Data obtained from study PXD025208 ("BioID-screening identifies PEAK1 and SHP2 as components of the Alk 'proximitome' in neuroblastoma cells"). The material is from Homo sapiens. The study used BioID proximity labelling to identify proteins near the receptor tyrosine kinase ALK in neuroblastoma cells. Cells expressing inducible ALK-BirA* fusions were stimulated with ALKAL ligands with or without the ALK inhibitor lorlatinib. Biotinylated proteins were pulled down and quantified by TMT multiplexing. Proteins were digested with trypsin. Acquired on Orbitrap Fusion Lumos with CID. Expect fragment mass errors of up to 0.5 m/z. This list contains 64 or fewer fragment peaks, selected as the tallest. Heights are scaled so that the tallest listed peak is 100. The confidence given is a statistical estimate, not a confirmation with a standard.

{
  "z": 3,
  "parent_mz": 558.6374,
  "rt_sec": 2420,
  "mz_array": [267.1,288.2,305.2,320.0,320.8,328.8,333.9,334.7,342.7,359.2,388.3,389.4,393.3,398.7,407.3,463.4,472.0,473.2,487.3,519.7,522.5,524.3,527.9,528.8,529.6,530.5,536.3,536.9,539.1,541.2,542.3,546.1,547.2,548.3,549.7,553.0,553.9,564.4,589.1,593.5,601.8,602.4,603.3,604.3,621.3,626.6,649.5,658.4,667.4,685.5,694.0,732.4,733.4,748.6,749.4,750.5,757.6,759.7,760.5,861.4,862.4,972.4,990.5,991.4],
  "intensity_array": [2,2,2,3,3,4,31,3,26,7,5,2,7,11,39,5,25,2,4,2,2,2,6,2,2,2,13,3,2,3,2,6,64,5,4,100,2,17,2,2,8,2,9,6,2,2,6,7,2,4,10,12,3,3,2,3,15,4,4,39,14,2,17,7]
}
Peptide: [TMTpro]-KNHEEEMLALR
Confidence: 60%
Lower-ranked matches: K[TMTpro]NHEEEMLALR (prob. 40%)
Too few site-determining ions to place the modification firmly.
Organism: Homo sapiens | Observed mass: 1672.890 Da
Peaks accounted for (first sequence): 288.2 y2, 359.2 y3, 603.3 y5, 732.4 y6, 861.4 y7, 990.5 y8, 564.4 y9^2, 547.2 b2, 342.7 b3^2, 407.3 b4^2, 472.0 b5^2, 536.3 b6^2, 601.8 b7^2, 658.4 b8^2, 694.0 b9^2, 750.5 b10^2, 972.4 y8-18, 548.3 b2 iso1, 733.4 y6 iso1, 862.4 y7 iso1, 991.4 y8 iso1